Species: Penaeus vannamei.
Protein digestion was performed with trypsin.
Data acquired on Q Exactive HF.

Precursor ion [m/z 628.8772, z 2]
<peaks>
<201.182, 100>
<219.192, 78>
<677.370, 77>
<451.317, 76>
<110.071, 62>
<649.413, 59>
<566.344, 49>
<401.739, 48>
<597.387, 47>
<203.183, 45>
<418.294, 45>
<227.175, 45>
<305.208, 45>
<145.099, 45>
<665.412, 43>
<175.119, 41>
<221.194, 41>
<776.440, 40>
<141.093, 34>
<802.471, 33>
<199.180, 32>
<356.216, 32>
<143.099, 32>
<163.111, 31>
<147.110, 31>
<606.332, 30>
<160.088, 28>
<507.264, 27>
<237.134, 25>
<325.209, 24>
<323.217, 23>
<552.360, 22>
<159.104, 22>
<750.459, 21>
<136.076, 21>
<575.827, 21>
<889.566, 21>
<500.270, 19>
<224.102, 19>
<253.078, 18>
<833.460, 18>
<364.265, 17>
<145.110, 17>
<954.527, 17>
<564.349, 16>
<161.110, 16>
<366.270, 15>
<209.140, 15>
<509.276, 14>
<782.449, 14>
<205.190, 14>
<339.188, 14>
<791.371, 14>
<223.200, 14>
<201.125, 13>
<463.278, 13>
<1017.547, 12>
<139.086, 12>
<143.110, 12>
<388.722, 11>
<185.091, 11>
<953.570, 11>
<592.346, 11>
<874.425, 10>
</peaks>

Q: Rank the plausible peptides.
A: ILEVHVDK[+304.2054]
Estimated confidence: confident

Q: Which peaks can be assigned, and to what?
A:
imm. H: 110.071
a(2): 199.180
b(2): 227.175
b(3): 356.216
y(4)^2: 401.739
y(1): 451.317
a(5): 564.349
y(2): 566.344
b(5): 592.346
y(3): 665.412
y(4): 802.471

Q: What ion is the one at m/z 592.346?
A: The identity of the m/z 592.346 peak is b(5): the first 5 residues (ILEVH), charge 1+.

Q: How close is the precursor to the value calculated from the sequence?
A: The calculated m/z is 628.8794, so the error is -3.5 ppm.

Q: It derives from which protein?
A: Heat shock protein 40 (C7M84_005222, A0A3G2YPU5), residues 207 to 214.

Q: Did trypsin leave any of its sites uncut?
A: None.